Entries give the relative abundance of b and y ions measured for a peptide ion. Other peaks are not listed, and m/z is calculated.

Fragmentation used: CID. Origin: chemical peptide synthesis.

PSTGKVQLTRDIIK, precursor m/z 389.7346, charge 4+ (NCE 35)
130.602	2	y2 2+
147.113	2	y1
185.092	1	b2
356.877	1	b10 3+
362.561	3	y9 3+
373.281	3	y3
395.219	2	b11 3+
424.266	4	y11 3+
429.774	3	y7 2+
432.914	5	b12 3+
457.949	21	y12 3+
470.609	4	b13 3+
471.256	4	b5
486.959	39	y13 3+
493.803	100	y8 2+
534.812	1	b10 2+
543.338	6	y9 2+
592.325	1	b11 2+
635.896	4	y11 2+
648.867	3	b12 2+

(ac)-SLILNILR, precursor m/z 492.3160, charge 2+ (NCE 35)
175.119	28	y1
243.134	19	b2
258.169	3	y4 2+
288.203	30	y2
314.711	5	y5 2+
356.218	81	b3
371.253	10	y6 2+
401.287	16	y3
427.795	22	y7 2+
469.302	57	b4
515.330	59	y4
583.345	6	b5
628.414	100	y5
696.429	30	b6
741.498	23	y6
809.513	41	b7
854.582	3	y7

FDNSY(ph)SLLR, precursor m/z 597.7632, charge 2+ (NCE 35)
175.119	11	y1
244.663	2	y4 2+
263.103	36	b2
288.203	26	y2
377.146	19	b3
401.287	15	y3
409.694	5	y6 2+
464.178	12	b4
466.716	53	y7 2+
488.319	71	y4
524.229	14	y8 2+
707.207	11	b5
731.349	78	y5
794.239	3	b6
818.381	80	y6
907.323	6	b7
932.424	100	y7
1020.407	13	b8
1047.451	54	y8

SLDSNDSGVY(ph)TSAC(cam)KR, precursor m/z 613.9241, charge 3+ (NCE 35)
201.123	3	b2
316.150	2	b3
561.244	2	y9 2+
604.760	8	y10 2+
662.274	3	y11 2+
719.284	4	b7
762.811	14	y13 2+
820.325	100	y14 2+

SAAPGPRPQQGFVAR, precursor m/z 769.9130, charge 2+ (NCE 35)
230.114	2	b3
246.156	2	y2
327.166	1	b4
345.224	2	y3
384.188	1	b5
431.730	1	b9 2+
451.746	3	y8 2+
481.241	2	b6
492.293	2	y4
524.270	1	b11 2+
529.796	3	y9 2+
549.314	9	y5
578.323	5	y10 2+
597.804	3	b12 2+
606.833	3	y11 2+
637.342	11	b7
647.339	100	b13 2+
655.360	35	y12 2+
677.373	22	y6
682.857	24	b14 2+
690.878	7	y13 2+
726.397	8	y14 2+
734.394	7	b8
862.453	5	b9
902.484	46	y8
990.512	6	b10
1047.533	6	b11
1155.638	1	y10
1194.601	11	b12
1293.670	14	b13
1364.707	21	b14

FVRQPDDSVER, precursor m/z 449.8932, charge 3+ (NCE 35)
175.119	2	y1
245.635	2	y4 2+
247.144	12	b2
266.156	2	b4 2+
303.148	1	y5 2+
304.162	10	y2
314.682	1	b5 2+
372.195	24	b6 2+
403.230	12	y3
409.188	14	y7 2+
429.709	16	b7 2+
473.225	5	b8 2+
490.262	14	y4
522.759	2	b9 2+
531.304	9	b4
551.268	100	y9 2+
587.280	2	b10 2+
600.802	9	y10 2+
605.289	20	y5
720.316	2	y6
743.383	2	b6

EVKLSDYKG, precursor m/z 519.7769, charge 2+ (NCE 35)
204.134	3	y2
229.118	1	b2
357.213	1	b3
367.198	100	y3
405.721	11	y7 2+
455.256	20	y8 2+
470.297	10	b4
482.225	4	y4
569.257	10	y5
672.356	57	b6
682.341	10	y6
810.436	6	y7
835.420	4	b7
909.504	5	y8

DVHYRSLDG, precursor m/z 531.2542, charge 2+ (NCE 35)
352.162	10	b3
379.683	3	b6 2+
424.206	100	y7 2+
436.225	14	b7 2+
473.741	20	y8 2+
493.738	27	b8 2+
515.225	3	b4
547.283	8	y5
671.326	3	b5
710.347	34	y6
758.358	2	b6
847.406	9	y7
871.442	3	b7

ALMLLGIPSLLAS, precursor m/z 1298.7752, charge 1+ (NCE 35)
429.253	1	b4
542.337	4	b5
587.340	92	y6
599.359	31	b6
700.424	6	y7
712.443	85	b7
757.445	14	y8
809.495	3	b8
870.529	7	y9
896.527	38	b9
983.614	8	y10
1009.611	95	b10
1114.654	10	y11
1122.696	83	b11
1193.733	100	b12

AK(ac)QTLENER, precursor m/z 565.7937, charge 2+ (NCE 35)
175.119	2	y1
242.150	48	b2
304.162	6	y2
370.208	18	b3
414.217	2	b7 2+
418.204	25	y3
445.222	3	y7 2+
471.256	10	b4
478.738	1	b8 2+
530.275	7	y8 2+
547.247	63	y4
584.340	19	b5
660.331	18	y5
713.383	11	b6
761.379	55	y6
827.426	4	b7
889.437	100	y7
956.468	5	b8

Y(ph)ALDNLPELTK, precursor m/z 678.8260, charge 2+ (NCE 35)
248.160	5	y2
315.074	14	b2
361.245	5	y3
428.158	12	b3
490.287	3	y4
521.793	7	y9 2+
543.185	9	b4
557.311	1	y10 2+
587.340	100	y5
657.228	14	b5
700.424	23	y6
770.312	53	b6
814.467	19	y7
867.365	2	b7
929.494	40	y8
996.407	5	b8
1042.578	17	y9
1109.491	9	b9
1210.539	8	b10

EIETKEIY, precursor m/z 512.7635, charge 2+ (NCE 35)
182.081	100	y1
295.165	15	y2
391.700	15	y6 2+
422.227	15	b7 2+
552.303	23	y4
653.350	31	y5
782.393	31	y6
843.446	38	b7